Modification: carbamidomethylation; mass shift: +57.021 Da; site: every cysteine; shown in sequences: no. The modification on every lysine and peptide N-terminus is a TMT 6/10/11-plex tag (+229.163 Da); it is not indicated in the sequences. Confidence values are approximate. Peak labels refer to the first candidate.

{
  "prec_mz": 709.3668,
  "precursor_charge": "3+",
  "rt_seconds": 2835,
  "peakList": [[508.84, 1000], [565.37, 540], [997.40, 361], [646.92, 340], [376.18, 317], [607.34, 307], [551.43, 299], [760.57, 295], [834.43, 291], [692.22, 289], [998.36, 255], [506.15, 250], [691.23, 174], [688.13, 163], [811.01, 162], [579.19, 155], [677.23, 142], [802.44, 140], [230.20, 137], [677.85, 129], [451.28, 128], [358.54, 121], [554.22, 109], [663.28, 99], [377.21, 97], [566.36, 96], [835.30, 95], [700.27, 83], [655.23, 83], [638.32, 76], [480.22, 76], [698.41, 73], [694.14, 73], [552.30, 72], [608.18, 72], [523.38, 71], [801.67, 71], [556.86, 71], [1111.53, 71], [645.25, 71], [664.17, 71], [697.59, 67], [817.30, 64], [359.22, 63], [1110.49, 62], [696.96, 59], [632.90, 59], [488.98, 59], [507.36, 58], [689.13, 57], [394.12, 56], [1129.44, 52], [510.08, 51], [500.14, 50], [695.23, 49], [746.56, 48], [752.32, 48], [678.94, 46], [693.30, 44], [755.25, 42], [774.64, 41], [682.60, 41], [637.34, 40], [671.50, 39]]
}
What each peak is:
506.15 → y(4)
607.34 → y(5)
834.43 → y(7)
997.40 → y(8)
1110.49 → y(9)
480.22 → b(2)
579.19 → b(3)
358.54 → b(4)(2+)
394.12 → b(5)(2+)
451.28 → b(6)(2+)
508.84 → b(7)(2+)
1129.44 → b(8)
565.37 → b(8)(2+)
646.92 → b(9)(2+)
760.57 → b(11)(2+)
811.01 → b(12)(2+)
817.30 → y(7)-NH3
1111.53 → b(8)-H2O
608.18 → y(5) M+1
835.30 → y(7) M+1
Putative peptide: SYVHANDIYQVTPAYR (near certain)
PTMs: only the fixed ones
Elemental formula: C94[13C]4H145N24[15N]O28
Calculated mass: 2125.0795 Da
Precursor error: -0.5 ppm
Cleavages seen: 10 of 15
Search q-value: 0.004
Peptide ends: one end was not made by the enzyme
Order not fixed by the main ion series: S1-Y2, Q10-V11, P13-R16

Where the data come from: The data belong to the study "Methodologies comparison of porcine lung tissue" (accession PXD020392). Biological source: Sus scrofa domesticus. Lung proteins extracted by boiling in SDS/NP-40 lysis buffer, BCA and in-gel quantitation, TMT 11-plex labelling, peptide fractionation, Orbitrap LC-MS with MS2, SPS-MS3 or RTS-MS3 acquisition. Sample conditions: material: lung tissue; tmt mix: control and hydrogen sulfide inhalation lung samples; fraction: fraction 4. The protease here was trypsin. Instrument = Orbitrap Fusion Lumos; fragmentation = CID. The fragment scans are low resolution (about ±0.5 m/z).